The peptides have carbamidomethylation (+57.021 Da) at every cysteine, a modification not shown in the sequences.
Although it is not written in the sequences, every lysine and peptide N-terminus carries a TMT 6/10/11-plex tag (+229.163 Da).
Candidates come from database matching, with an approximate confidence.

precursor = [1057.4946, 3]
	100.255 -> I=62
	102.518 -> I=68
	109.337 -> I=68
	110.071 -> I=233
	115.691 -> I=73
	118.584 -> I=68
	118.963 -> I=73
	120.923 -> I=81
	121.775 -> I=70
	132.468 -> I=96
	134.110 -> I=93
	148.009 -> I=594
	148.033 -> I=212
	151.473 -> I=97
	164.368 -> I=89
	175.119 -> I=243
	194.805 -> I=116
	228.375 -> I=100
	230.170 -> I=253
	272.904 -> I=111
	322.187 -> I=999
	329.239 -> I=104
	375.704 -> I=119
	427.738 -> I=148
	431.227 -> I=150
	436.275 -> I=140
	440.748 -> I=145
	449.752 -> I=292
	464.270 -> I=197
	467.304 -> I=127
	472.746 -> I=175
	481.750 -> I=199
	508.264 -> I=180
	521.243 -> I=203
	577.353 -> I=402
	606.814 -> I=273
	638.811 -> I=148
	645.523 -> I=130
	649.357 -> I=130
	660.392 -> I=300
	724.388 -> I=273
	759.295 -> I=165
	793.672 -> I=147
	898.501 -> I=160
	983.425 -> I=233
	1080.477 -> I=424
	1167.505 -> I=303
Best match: SFLM[Oxidation]HTAAGDEGGGQSLVSPGSCLEDFR - fairly high, 90%
Chemical formula: C131[13C]4H209N36[15N]O47S2 | Precursor error: -0.9 ppm | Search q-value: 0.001 | Protein: Collagen alpha-2(IV) chain (Col4a2, P08122) | Protein's organism: Mus musculus
Matched peaks:
imm. H	110.07
y1	175.12
cleaved tag	230.17
y2	322.19
b5 2+	431.23
a2	436.28
b2	464.27
b6-H2O 2+	472.75
b6 2+	481.75
b7-H2O 2+	508.26
b3	577.35
b10 2+	638.81
b4-CH4SO	660.39
b4	724.39
b6-CH4SO	898.50
y8	983.43
y9	1080.48
y10	1167.51

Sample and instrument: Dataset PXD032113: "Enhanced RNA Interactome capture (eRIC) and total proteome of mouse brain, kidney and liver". Sample from Mus musculus. Ex vivo enhanced RNA interactome capture (eRIC) was used to define the RNA-bound proteomes of mouse brain, kidney and liver, comparing UV-crosslinked organ cryosections with non-crosslinked controls and with the total proteome input. Sample details: strain: C57BL/6J; genotype: wild type. Proteolysis: trypsin. MS instrument: Orbitrap Fusion Lumos.